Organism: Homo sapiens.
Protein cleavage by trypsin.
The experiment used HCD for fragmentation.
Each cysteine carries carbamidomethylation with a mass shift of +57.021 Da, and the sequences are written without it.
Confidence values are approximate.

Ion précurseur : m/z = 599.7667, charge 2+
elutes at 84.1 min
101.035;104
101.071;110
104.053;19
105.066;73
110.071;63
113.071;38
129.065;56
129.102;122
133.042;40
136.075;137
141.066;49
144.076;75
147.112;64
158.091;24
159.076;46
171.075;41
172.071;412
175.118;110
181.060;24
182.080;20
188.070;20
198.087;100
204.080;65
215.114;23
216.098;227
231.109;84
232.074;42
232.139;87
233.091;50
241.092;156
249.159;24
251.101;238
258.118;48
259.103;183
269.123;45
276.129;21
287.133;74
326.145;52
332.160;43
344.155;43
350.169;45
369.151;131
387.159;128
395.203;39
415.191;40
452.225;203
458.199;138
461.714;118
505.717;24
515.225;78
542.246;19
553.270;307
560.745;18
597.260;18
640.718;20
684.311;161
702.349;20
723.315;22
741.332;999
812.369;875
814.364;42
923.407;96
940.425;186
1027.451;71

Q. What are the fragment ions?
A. b1 at 101.04, imm. Q at 101.07, imm. M at 104.05, internal AG at 129.07, imm. Y at 136.08, internal AS-H2O at 141.07, a2 at 144.08, y1-NH3 at 158.09, internal AS at 159.08, b2 at 172.07, y1 at 175.12, internal SQ-H2O at 198.09, y2-NH3 at 215.11, internal SQ at 216.10, a3 at 231.11, y2 at 232.14, b3-H2O at 241.09, b3 at 259.10, internal ASQ-H2O at 269.12, internal ASQ at 287.13, internal SQAG at 344.16, b4-H2O at 369.15, b4 at 387.16, y3 at 395.20, y4 at 452.23, b5 at 458.20, y9-H2O²⁺ at 461.71, y10-NH3²⁺ at 505.72, y5 at 553.27, y6 at 684.31, y7-H2O at 723.32, y7 at 741.33, y8 at 812.37, y9-NH3 at 923.41, y9 at 940.43, y10 at 1027.45

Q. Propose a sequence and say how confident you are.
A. [Carbamyl]-GASQAGMTGYGR
Conf.: 99%

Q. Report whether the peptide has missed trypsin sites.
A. Missed cleavages: none.

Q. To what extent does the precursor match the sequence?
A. The expected m/z is 599.7671, making the error -0.7 ppm.

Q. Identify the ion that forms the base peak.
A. Assignment for m/z 741.332: y7, i.e. the last 7 residues (GMTGYGR), charge 1+.